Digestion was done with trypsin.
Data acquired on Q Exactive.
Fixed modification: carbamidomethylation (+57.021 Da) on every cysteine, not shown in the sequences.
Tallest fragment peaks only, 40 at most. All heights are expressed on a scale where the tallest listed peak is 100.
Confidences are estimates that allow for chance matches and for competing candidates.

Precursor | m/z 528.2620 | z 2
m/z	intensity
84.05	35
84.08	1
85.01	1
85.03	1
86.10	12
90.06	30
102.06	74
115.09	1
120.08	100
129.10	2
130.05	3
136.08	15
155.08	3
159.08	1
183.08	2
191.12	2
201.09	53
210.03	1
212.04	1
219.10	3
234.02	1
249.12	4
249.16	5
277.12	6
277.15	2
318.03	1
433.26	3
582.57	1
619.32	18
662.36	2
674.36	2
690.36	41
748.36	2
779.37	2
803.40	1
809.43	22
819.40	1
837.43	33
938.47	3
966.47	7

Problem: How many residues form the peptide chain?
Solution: A total of 9 residues.

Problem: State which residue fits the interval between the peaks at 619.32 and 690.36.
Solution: Difference 71.04, in line with alanine (A) (residue mass 71.04).

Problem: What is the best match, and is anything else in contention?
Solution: YIRADAFEA [near certain]

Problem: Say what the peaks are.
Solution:
- 90.06: y1
- 219.10: y2
- 779.37: y7
- 433.26: b3
- 619.32: b5
- 690.36: b6
- 837.43: b7
- 966.47: b8
- 201.09: y2-H2O
- 249.16: a2
- 662.36: a6
- 809.43: a7
- 938.47: a8
- 249.12: int FE-CO
- 277.12: int FE
- 84.05: imm(E-H2O)
- 86.10: imm(L/I)
- 102.06: imm(E)
- 120.08: imm(F)
- 136.08: imm(Y)

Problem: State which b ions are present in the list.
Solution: b3, b5, b6, b7 and b8.

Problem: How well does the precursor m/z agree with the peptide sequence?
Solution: Compared with the calculated m/z (528.2615), the error amounts to +1.0 ppm.

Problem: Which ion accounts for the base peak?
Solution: That peak, m/z 120.08, is imm(F): the immonium ion of phenylalanine.